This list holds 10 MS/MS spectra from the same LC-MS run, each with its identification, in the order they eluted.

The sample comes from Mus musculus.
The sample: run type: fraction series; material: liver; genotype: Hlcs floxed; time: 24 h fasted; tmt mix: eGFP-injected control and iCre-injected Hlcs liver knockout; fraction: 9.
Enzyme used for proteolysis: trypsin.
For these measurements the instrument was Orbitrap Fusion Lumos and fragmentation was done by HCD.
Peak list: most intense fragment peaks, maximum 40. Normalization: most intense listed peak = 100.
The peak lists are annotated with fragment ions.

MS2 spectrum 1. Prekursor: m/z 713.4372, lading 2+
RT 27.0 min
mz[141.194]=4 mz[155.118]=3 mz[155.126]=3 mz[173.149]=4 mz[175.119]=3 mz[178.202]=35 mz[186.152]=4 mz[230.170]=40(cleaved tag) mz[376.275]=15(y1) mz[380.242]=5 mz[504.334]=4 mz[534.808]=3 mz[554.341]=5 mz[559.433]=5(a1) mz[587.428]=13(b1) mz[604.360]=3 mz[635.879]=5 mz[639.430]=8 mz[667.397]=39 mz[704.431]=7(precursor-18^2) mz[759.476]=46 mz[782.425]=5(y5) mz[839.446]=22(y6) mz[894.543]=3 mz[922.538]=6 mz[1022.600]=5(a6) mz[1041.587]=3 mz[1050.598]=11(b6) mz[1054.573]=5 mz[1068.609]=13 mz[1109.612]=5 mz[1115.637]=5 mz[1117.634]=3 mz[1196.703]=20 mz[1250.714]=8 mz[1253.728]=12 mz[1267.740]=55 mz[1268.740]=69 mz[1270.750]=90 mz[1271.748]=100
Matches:
  (tmt)-K(tmt)GYAGDK(tmt), probability 85%
Modifications: a TMT 6/10/11-plex tag on the N-terminus, a TMT 6/10/11-plex tag on K1 and a TMT 6/10/11-plex tag on K7; Calculated monoisotopic mass: 1424.8596 Da; Mass error: +0.2 ppm; Protein match: Laminin subunit alpha-1 (Lama1, P19137); Protein positions: 438-444; Observed mass: 1424.860 Da; Order taken from the database: Y3-D6

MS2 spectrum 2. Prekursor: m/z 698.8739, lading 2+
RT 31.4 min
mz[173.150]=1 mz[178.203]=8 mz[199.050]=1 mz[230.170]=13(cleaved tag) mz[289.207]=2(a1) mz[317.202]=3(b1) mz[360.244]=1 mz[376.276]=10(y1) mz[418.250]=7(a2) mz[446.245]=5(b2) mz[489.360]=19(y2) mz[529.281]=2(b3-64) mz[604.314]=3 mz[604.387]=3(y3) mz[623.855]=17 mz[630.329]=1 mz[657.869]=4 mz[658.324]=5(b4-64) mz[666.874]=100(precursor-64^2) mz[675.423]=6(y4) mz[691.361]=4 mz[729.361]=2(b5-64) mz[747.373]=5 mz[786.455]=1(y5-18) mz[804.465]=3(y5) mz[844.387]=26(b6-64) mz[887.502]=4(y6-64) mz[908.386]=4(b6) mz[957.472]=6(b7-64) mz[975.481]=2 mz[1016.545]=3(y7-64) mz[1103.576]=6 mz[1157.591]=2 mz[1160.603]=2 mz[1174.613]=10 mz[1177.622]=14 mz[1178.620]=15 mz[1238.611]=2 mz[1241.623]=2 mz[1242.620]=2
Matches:
  (tmt)-SEM(ox)EADIK(tmt), probability 99%
Modifications: a TMT 6/10/11-plex tag on the N-terminus, oxidation on M3 and a TMT 6/10/11-plex tag on K8; Calculated monoisotopic mass: 1395.7321 Da; Mass error: +0.8 ppm; Protein match: Protein PALS2 (Pals2, Q9JLB0); Protein positions: 406-413; Observed mass: 1395.733 Da; Order taken from the database: none

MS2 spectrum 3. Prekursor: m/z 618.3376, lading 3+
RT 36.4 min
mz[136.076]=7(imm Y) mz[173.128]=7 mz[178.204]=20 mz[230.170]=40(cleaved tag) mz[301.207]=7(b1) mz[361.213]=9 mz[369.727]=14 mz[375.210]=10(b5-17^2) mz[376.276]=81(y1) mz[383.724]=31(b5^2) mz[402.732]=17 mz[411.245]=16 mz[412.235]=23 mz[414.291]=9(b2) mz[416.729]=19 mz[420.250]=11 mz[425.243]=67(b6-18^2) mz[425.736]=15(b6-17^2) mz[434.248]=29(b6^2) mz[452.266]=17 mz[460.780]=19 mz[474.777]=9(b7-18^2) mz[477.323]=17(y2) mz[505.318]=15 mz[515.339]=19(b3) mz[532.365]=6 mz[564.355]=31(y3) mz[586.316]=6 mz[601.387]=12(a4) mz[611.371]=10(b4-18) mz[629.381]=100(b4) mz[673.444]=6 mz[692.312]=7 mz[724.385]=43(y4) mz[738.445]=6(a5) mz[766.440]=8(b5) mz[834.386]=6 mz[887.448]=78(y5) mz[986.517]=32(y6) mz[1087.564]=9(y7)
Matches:
  (tmt)-ALTNHTVYC(cam)STK(tmt), probability 99%
Modifications: a TMT 6/10/11-plex tag on the N-terminus, carbamidomethylation on C9 and a TMT 6/10/11-plex tag on K12; Calculated monoisotopic mass: 1851.9919 Da; Mass error: -0.5 ppm; Protein match: L-xylulose reductase (Dcxr, Q91X52); Protein positions: 142-153; Observed mass: 1851.991 Da; Order taken from the database: none

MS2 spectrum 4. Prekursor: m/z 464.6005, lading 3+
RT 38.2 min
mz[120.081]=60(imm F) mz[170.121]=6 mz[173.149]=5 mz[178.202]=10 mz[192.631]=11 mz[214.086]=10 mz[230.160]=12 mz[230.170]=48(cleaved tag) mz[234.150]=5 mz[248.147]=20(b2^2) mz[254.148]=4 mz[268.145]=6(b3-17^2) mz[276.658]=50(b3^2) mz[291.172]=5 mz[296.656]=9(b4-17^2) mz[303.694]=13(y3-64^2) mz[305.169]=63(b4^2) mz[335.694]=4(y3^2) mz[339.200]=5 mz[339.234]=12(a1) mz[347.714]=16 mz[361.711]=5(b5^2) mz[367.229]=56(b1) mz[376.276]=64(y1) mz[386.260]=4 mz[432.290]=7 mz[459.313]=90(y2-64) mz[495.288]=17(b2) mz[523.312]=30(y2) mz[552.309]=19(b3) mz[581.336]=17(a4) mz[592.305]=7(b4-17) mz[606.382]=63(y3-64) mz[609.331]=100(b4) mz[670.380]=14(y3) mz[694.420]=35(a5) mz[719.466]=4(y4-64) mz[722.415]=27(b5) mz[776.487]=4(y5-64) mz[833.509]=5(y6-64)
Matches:
  (tmt)-HQGGLFM(ox)K(tmt), probability 99%
Modifications: a TMT 6/10/11-plex tag on the N-terminus, oxidation on M7 and a TMT 6/10/11-plex tag on K8; Calculated monoisotopic mass: 1390.7797 Da; Mass error: -0.0 ppm; Protein match: Cytidine monophosphate-N-acetylneuraminic acid hydroxylase (Cmah, Q61419); Protein positions: 56-63; Observed mass: 1390.780 Da; Order taken from the database: none

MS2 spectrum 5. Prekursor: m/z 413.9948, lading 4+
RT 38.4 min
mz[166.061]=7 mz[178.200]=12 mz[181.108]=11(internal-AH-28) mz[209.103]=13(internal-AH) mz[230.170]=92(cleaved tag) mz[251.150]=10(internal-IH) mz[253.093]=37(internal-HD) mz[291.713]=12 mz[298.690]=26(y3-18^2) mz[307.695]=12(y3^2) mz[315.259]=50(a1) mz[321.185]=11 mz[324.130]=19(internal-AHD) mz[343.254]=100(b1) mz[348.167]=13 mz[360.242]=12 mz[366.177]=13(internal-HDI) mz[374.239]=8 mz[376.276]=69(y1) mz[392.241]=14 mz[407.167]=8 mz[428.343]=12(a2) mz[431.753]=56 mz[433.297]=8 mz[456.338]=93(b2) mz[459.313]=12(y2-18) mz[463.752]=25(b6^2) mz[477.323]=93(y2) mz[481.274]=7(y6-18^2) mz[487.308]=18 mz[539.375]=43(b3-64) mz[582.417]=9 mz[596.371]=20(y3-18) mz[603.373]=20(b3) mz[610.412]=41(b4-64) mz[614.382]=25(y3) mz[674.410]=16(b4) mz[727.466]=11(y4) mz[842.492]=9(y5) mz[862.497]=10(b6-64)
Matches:
  (tmt)-ILM(ox)AHDIHTK(tmt), probability 99%
Modifications: a TMT 6/10/11-plex tag on the N-terminus, oxidation on M3 and a TMT 6/10/11-plex tag on K10; Calculated monoisotopic mass: 1651.9485 Da; Mass error: +0.9 ppm; Protein match: N-acetyltaurine hydrolase (Pter, Q60866); Protein positions: 293-302; Observed mass: 1651.950 Da; Order taken from the database: none

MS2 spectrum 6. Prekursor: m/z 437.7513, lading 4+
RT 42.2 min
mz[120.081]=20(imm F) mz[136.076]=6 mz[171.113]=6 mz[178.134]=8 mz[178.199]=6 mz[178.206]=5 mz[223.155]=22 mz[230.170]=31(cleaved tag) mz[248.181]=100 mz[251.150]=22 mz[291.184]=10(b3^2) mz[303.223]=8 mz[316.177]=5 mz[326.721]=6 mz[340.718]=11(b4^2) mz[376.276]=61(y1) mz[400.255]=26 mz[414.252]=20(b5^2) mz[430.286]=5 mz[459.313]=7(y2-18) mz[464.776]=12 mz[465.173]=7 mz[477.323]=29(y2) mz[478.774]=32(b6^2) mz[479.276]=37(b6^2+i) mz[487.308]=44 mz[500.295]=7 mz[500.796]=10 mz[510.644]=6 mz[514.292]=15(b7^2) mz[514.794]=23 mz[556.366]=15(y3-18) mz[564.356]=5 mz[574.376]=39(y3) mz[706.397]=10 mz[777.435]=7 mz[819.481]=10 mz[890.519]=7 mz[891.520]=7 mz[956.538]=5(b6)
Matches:
  (tmt)-HLTVFEAM(ox)PTK(tmt), probability 99%
Modifications: a TMT 6/10/11-plex tag on the N-terminus, oxidation on M8 and a TMT 6/10/11-plex tag on K11; Calculated monoisotopic mass: 1746.9744 Da; Mass error: +1.0 ppm; Protein match: Inhibitor of carbonic anhydrase (Inhca, Q9DBD0); Protein positions: 226-236; Observed mass: 1746.976 Da; Order taken from the database: H1-T3

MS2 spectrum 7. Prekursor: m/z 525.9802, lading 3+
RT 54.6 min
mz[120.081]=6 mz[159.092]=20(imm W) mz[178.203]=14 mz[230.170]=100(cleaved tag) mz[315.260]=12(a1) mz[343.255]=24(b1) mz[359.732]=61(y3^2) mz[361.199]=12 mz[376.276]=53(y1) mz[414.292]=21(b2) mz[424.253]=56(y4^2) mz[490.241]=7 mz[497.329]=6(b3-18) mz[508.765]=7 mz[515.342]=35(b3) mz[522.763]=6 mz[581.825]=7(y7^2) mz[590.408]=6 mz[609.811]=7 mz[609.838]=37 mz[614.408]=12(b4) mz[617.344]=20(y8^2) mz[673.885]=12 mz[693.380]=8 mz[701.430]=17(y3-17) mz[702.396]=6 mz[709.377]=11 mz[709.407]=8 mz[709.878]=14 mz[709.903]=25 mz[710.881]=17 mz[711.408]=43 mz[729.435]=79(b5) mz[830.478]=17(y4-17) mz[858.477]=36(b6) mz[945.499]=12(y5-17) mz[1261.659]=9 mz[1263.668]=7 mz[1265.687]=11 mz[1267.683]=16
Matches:
  (tmt)-LATVDEWRK(tmt), probability 99%
Modifications: a TMT 6/10/11-plex tag on the N-terminus and a TMT 6/10/11-plex tag on K9; Calculated monoisotopic mass: 1574.9186 Da; Mass error: +0.1 ppm; Protein match: N-acylneuraminate cytidylyltransferase (Cmas, Q99KK2); Protein positions: 349-357; Observed mass: 1574.919 Da; Order taken from the database: W7-R8

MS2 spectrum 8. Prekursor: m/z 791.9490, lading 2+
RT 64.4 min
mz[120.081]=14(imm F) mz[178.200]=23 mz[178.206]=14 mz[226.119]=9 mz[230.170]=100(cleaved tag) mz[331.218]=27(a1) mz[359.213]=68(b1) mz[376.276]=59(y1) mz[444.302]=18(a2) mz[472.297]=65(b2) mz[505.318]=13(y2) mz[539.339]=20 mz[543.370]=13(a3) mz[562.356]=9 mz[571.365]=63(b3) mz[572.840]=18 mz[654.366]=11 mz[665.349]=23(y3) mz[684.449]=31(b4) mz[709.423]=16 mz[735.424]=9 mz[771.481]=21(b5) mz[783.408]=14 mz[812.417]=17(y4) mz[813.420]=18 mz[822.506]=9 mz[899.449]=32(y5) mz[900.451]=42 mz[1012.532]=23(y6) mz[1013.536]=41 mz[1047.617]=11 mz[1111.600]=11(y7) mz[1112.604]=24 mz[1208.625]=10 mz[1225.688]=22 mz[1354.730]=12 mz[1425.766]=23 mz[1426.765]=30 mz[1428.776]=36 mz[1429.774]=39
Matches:
  (tmt)-ELVLSFC(cam)EK(tmt), probability 99%
Modifications: a TMT 6/10/11-plex tag on the N-terminus, carbamidomethylation on C7 and a TMT 6/10/11-plex tag on K9; Calculated monoisotopic mass: 1581.8842 Da; Mass error: -0.5 ppm; Protein match: BRCA2 and CDKN1A-interacting protein (Bccip, Q9CWI3); Protein positions: 149-157; Observed mass: 1581.883 Da; Order taken from the database: none

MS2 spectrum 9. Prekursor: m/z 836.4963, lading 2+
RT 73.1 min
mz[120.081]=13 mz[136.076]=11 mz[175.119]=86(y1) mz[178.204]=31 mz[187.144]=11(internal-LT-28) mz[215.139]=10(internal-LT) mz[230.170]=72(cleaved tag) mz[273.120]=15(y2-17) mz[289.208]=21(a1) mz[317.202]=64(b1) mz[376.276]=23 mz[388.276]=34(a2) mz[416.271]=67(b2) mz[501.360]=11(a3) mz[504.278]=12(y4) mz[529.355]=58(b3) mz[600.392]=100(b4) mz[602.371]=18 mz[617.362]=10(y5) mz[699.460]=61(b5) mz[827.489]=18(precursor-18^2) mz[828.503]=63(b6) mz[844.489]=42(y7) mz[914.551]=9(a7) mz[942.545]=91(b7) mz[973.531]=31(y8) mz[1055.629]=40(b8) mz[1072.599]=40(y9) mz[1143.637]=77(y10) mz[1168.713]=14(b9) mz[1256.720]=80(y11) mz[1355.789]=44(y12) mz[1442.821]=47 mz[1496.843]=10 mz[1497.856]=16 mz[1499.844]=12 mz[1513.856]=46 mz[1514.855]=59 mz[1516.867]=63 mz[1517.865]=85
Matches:
  (tmt)-SVLAVENLLTLDR, probability 99%
Modifications: a TMT 6/10/11-plex tag on the N-terminus; Calculated monoisotopic mass: 1670.9770 Da; Mass error: +0.6 ppm; Protein match: Kinesin family member 13B (Kif13b, A0A286YCV9); Protein positions: 1345-1357; Observed mass: 1670.978 Da; Order taken from the database: T10-D12

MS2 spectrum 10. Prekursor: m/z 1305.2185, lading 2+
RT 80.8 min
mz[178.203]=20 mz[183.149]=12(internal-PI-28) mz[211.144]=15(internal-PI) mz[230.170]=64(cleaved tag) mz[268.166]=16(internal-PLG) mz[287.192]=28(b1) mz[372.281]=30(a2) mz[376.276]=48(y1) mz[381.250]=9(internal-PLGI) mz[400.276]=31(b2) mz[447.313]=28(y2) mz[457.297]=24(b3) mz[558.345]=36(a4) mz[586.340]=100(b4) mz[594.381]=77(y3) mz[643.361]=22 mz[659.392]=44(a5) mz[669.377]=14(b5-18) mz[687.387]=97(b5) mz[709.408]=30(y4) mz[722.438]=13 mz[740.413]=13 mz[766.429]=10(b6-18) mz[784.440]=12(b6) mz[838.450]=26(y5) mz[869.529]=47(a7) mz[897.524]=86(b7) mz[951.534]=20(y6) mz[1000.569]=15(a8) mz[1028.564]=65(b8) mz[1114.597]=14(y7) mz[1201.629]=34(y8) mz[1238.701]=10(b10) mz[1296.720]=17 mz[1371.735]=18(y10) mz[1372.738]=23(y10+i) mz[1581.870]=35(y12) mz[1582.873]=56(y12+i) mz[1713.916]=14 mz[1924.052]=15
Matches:
  (tmt)-GIGETPIMPLGISYIEDFAK(tmt), probability 99%
Modifications: a TMT 6/10/11-plex tag on the N-terminus and a TMT 6/10/11-plex tag on K20; Calculated monoisotopic mass: 2608.4228 Da; Mass error: -0.1 ppm; Observed mass: 2608.422 Da; Order taken from the database: P9-L10, G11-I12